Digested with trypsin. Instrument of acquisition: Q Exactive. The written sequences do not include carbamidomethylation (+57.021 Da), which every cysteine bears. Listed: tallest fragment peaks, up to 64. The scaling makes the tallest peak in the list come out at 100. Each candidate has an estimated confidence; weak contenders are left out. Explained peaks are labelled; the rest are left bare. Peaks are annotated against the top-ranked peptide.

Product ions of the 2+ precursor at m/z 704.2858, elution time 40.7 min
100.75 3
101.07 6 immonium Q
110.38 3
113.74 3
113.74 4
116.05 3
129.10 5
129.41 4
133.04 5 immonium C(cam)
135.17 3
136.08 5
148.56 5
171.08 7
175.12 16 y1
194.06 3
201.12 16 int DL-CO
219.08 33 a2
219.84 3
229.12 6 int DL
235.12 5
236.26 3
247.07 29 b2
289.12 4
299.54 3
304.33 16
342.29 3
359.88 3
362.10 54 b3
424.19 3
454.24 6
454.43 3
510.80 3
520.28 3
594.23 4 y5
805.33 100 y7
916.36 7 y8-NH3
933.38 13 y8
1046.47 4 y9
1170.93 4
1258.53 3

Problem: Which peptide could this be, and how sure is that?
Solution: DMDLQPNCGSDR
Estimated confidence: 99%
Runners-up: none found